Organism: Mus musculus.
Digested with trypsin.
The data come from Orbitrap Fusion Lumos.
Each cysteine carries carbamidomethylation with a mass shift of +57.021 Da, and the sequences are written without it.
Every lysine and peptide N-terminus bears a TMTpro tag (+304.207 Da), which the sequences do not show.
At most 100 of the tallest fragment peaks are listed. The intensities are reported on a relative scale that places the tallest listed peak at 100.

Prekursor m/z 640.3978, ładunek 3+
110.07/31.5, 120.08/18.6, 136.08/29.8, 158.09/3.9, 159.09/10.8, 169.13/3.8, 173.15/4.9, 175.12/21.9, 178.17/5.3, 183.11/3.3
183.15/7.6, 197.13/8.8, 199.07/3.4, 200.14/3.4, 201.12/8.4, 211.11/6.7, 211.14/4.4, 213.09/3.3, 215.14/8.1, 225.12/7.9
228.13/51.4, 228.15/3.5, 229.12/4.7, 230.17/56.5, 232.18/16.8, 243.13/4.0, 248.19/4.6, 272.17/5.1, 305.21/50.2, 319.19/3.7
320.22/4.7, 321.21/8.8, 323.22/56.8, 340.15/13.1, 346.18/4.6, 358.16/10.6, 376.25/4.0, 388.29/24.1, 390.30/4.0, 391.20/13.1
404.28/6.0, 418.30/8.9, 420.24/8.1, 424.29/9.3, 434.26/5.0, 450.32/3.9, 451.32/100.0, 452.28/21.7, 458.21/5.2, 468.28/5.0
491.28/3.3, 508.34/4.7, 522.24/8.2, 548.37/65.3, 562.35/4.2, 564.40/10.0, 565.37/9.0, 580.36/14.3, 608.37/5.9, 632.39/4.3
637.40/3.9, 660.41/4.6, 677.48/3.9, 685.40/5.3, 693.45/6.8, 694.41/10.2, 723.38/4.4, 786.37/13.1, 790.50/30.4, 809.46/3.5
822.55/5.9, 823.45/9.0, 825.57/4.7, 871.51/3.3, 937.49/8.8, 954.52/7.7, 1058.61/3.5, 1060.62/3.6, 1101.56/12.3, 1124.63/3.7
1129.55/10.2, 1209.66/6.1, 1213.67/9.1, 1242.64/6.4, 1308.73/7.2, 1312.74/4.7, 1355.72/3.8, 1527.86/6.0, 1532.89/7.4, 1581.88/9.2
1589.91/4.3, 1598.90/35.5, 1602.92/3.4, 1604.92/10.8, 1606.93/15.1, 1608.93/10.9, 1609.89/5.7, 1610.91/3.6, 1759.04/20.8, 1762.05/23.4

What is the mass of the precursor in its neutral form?
Evaluating 3 × (m/z − 1.00728) gives 1918.172 Da.

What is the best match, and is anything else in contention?
FLEENKVK 0.99

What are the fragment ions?
y1+ +K 451.32; b1+ +F 452.28; b2+ +L 565.37; b3+ +E 694.41; b4+ +E 823.45; b5+ +N 937.49; b6++ +K 685.40; a1+ 424.29; imm F 120.08; tag ion 305.21